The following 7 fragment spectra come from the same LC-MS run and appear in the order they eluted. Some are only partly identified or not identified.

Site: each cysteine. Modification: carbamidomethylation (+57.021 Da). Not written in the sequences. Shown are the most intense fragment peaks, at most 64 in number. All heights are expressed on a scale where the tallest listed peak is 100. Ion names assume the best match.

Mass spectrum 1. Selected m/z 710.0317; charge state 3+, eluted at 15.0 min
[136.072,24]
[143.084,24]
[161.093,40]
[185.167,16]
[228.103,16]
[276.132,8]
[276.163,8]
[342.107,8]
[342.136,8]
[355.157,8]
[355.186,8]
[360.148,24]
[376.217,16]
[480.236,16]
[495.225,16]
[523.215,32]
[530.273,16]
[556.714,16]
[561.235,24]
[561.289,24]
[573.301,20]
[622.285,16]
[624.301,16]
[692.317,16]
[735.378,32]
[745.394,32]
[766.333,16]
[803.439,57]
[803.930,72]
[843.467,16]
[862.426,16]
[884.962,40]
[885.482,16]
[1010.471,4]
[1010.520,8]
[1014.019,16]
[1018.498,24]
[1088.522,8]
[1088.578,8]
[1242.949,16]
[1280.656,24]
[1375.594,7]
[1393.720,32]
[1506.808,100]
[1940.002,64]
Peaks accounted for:
* 276.163 = y(2)+ +TR
* 1280.656 = y(11)+
* 1393.720 = y(12)+ +I
* 1506.808 = y(13)+ +I
* 803.439 = y(14)++ +V
* 884.962 = y(15)++ +Y
* 1940.002 = y(17)+ +GN
* 1014.019 = y(18)++ +S
* 360.148 = b(4)+
* 523.215 = b(5)+ +Y
* 622.285 = b(6)+ +V
* 735.378 = b(7)+ +I
* 745.394 = y(13)-NH3++
* 342.136 = b(4)-H2O+
* 161.093 = a(2)+
Suggested sequence: TSGNYVIIIGHNPDENKTR
Probability: 90%
Elemental formula: C91H146N28O31 | Explained intensity: 51% | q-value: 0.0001 | Observed mass: 2127.073 Da | Order not fixed by the main ion series: G3-N4, I9-K17, T18-R19

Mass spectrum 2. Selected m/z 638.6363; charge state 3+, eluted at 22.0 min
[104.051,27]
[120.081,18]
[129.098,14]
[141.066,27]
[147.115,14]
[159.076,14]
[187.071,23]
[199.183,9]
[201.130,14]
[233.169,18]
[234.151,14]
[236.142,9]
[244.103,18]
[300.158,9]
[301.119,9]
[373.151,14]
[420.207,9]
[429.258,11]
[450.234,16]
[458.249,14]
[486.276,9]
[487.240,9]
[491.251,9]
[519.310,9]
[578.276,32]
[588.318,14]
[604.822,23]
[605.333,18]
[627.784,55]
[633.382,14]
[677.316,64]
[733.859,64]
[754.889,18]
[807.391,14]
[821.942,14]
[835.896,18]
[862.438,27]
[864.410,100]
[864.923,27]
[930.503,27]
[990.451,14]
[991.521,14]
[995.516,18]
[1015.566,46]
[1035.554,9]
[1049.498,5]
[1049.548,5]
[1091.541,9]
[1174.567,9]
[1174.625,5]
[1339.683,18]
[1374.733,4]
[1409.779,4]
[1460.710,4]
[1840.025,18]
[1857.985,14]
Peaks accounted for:
* 627.784 = y(10)++
* 677.316 = y(11)++ +V
* 733.859 = y(12)++ +L
* 807.391 = y(13)++ +F
* 835.896 = y(14)++ +G
* 864.410 = y(15)++ +G
* 187.071 = b(2)+ +GE
* 301.119 = b(4)+ +GG
* 990.451 = b(10)+
* 159.076 = a(2)+
* 104.051 = imm. M
* 120.081 = imm. F
Suggested sequence: GEGGFLVNSEGERFMER
Probability: 90%
Elemental formula: C81H124N24O28S | Explained intensity: 40% | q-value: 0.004 | Observed mass: 1912.887 Da | Order not fixed by the main ion series: G1-E2, N8-E10, G11-R17

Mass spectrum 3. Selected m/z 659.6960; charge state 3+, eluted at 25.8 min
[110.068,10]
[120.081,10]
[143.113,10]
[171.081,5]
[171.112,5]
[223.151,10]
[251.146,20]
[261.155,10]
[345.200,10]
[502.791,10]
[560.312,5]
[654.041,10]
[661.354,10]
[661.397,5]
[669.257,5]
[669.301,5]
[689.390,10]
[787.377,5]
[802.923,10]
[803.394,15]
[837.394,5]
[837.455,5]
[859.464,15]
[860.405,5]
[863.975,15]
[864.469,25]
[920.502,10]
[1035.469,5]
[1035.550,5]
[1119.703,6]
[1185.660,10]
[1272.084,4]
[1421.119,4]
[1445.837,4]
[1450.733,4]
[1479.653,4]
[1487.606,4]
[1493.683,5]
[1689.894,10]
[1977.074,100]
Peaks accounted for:
* 863.975 = y(15)++
* 920.502 = y(16)++ +L
* 251.146 = b(2)+ +HL
* 502.791 = b(9)++
* 802.923 = b(14)++
* 859.464 = b(15)++ +L
* 223.151 = a(2)+
* 1977.074 = precursor+
Suggested sequence: HLQLAIRGDEELDNLIK
Probability: 65%
Observed mass: 1976.066 Da

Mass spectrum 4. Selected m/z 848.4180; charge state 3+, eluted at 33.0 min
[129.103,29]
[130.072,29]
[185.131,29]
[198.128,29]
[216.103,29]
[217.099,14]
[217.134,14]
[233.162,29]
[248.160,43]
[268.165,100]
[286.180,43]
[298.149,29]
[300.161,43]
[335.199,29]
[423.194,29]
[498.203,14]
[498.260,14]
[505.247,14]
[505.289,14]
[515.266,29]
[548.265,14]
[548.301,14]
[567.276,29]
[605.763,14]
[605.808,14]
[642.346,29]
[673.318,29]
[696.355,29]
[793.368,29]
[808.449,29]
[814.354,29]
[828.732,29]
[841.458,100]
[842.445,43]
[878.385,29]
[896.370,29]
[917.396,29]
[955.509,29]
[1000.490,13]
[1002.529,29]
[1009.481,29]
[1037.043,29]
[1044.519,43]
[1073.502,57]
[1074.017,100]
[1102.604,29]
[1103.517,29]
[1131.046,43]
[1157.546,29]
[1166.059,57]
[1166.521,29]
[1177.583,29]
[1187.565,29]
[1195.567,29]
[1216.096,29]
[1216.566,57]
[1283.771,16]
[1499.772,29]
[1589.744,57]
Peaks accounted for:
* 248.160 = y(2)+ +TK
* 335.199 = y(3)+ +S
* 498.260 = y(4)+ +Y
* 841.458 = y(7)+ +PFV
* 286.180 = b(3)+ +LTA
* 1589.744 = b(15)+
* 129.103 = y(1)-H2O+
* 268.165 = b(3)-H2O+
Suggested sequence: LTALFDSCHSGTALDLPFVYSTK
Probability: 85%
Elemental formula: C115H175N27O36S | Explained intensity: 21% | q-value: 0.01 | Observed mass: 2542.232 Da | Order not fixed by the main ion series: L1-A3, L4-D15, P17-V19, T22-K23

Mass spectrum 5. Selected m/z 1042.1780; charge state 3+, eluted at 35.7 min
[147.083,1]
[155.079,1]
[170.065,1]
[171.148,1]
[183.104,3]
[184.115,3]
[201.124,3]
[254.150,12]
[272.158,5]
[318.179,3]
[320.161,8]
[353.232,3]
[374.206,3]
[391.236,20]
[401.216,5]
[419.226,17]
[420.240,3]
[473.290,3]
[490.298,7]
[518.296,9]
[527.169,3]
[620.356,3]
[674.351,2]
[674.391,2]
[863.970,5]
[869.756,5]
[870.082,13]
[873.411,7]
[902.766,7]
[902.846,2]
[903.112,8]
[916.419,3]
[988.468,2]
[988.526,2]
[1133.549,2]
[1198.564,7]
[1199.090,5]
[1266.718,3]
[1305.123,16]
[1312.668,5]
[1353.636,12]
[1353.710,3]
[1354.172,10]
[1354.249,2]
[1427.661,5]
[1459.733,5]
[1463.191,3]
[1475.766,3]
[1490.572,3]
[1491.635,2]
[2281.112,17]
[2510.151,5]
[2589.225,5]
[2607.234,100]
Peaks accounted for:
* 1475.766 = y(13)+
* 2281.112 = y(20)+
* 1198.564 = y(21)++ +D
* 2510.151 = y(22)+ +N
* 2607.234 = y(23)+ +P
* 1353.636 = y(24)++ +V
* 201.124 = b(2)+ +VT
* 272.158 = b(3)+ +A
* 419.226 = b(4)+ +F
* 518.296 = b(5)+ +V
* 2589.225 = y(23)-H2O+
* 254.150 = b(3)-H2O+
* 401.216 = b(4)-H2O+
* 391.236 = a(4)+
* 490.298 = a(5)+
* 318.179 = int(AFV)
* 320.161 = int(TAF)
Suggested sequence: VTAFVPNDGCLNFVDENDEVLLAGFGRR
Probability: 90%
Elemental formula: C137H210N38O44S | Explained intensity: 61% | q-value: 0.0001 | Observed mass: 3123.512 Da | Order not fixed by the main ion series: V1-T2, G9-D15, E16-R28

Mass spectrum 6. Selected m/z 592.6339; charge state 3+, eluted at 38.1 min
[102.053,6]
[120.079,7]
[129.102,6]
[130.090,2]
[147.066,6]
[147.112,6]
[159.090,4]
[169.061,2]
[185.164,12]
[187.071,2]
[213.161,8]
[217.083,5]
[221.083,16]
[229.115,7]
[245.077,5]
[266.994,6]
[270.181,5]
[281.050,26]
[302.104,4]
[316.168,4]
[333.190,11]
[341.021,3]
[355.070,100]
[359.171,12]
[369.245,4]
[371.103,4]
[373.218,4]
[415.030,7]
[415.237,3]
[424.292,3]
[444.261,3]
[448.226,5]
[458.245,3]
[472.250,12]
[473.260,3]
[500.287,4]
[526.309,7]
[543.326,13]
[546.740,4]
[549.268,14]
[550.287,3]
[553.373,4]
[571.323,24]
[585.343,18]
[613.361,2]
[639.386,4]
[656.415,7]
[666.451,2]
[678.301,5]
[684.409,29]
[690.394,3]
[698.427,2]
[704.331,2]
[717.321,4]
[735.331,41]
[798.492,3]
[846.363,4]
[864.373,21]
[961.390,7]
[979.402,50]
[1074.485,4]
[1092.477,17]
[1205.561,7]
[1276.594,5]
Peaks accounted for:
* 147.112 = y(1)+ +K
* 333.190 = y(2)+ +W
* 448.226 = y(3)+ +D
* 549.268 = y(4)+ +T
* 678.301 = y(5)+ +E
* 735.331 = y(6)+ +G
* 864.373 = y(7)+ +E
* 979.402 = y(8)+ +D
* 1092.477 = y(9)+ +L
* 546.740 = y(9)++
* 1205.561 = y(10)+ +L
* 1276.594 = y(11)+ +A
* 704.331 = y(12)++ +M
* 213.161 = b(2)+ +VL
* 270.181 = b(3)+ +G
* 369.245 = b(4)+ +V
* 500.287 = b(5)+ +M
* 571.323 = b(6)+ +A
* 684.409 = b(7)+ +L
* 129.102 = y(1)-H2O+
* 316.168 = y(2)-NH3+
* 717.321 = y(6)-H2O+
* 846.363 = y(7)-H2O+
* 961.390 = y(8)-H2O+
* 1074.485 = y(9)-H2O+
* 185.164 = a(2)+
* 543.326 = a(6)+
* 656.415 = a(7)+
* 169.061 = int(EG-H2O)
* 187.071 = int(EG)
* 229.115 = int(LD)
* 245.077 = int(DE)
* 359.171 = int(GVMA)
* 415.237 = int(VMAL)
* 102.053 = imm. E
* 159.090 = imm. W
Suggested sequence: VLGVMALLDEGETDWK
Probability: 99%
Elemental formula: C79H126N18O26S | Explained intensity: 58% | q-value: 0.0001 | Observed mass: 1774.880 Da | Order not fixed by the main ion series: V1-L2

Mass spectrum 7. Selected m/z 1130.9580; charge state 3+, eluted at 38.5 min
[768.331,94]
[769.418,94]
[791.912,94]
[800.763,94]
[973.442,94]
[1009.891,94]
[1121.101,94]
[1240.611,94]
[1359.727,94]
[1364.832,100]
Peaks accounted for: -
Suggested sequence: no confident match
Observed mass: 3389.852 Da

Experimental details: Sample details: organism: Schwanniomyces etchellsii; strain: CECT 11406; material: yeast cells. For digestion, trypsin was used. These spectra were measured on TripleTOF 6600+.